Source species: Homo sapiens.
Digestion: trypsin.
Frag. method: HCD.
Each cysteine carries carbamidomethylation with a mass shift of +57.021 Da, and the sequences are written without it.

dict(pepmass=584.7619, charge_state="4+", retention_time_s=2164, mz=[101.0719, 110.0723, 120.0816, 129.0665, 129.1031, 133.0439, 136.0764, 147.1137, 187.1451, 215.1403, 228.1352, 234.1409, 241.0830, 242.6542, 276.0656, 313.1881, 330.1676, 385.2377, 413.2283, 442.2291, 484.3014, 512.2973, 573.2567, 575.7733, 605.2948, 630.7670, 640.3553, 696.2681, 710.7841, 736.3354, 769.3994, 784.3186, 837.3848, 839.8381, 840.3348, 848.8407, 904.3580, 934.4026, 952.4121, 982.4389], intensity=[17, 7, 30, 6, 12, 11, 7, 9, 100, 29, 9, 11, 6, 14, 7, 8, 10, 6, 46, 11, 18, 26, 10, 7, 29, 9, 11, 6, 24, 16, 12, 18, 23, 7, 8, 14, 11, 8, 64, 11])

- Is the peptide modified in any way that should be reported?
  No, none.

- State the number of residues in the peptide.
  A total of 19 residues.

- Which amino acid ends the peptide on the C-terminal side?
  Lysine [K].

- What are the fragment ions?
  147.1137 [y1]; 696.2681 [y5]; 982.4389 [y8]; 573.2567 [y9++]; 630.7670 [y10++]; 710.7841 [y11++]; 784.3186 [y12++]; 848.8407 [y13++]; 413.2283 [b4]; 512.2973 [b5]; 640.3553 [b6]; 769.3994 [b7]; 129.1031 [y1-H2O]; 839.8381 [y13-H2O++]; 840.3348 [y13-NH3++]; 904.3580 [y14-NH3++]; 484.3014 [a5]; 101.0719 [immonium Q]; 120.0816 [immonium F]; 133.0439 [immonium C(cam)]; 136.0764 [immonium Y]

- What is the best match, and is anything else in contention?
  - GRAQVQEFCDYGTKEECMK: 0.99

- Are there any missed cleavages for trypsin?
  The number of missed sites is 2: after R2 and K14.

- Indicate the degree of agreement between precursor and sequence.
  The calculated m/z comes out at 584.7581, for an error of +6.6 ppm.

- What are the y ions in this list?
  y1, y5, y8, y9, y10, y11, y12 and y13.

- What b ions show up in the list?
  b4, b5, b6 and b7.